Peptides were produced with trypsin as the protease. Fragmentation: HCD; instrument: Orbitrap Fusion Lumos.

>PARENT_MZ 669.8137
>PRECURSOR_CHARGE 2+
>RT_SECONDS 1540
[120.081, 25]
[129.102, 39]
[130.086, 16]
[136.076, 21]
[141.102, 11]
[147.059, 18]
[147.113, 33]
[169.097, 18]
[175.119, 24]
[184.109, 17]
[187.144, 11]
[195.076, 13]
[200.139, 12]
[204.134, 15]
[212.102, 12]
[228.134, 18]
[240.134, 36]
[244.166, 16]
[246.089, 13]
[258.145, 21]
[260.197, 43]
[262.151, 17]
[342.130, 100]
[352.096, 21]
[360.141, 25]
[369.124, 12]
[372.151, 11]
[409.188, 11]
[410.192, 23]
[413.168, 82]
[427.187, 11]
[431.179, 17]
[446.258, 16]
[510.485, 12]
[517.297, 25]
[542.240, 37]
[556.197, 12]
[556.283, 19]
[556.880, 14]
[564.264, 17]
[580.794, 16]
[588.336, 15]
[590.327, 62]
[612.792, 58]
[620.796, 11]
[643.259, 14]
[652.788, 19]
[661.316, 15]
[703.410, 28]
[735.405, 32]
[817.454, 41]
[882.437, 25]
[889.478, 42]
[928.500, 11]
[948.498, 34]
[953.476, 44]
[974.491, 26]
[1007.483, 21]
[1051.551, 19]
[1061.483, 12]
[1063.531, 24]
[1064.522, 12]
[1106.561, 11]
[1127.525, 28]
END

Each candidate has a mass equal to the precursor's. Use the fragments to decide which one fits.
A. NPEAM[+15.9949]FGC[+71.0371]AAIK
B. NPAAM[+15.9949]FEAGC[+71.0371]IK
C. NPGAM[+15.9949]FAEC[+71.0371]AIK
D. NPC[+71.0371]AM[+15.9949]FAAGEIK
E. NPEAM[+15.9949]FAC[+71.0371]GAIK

D.

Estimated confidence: highly likely
Fragment annotation: 147.113 is y1; 260.197 is y2; 446.258 is y4; 517.297 is y5; 588.336 is y6; 735.405 is y7; 882.437 is y8; 953.476 is y9; 1127.525 is y10; 564.264 is y10²⁺; 612.792 is y11²⁺; 212.102 is b2; 129.102 is y1-H2O; 130.086 is y1-NH3; 889.478 is y9-CH4SO; 1063.531 is y10-CH4SO; 580.794 is y11-CH4SO²⁺; 195.076 is b2-NH3; 369.124 is b3-NH3; 184.109 is a2; 120.081 is immonium F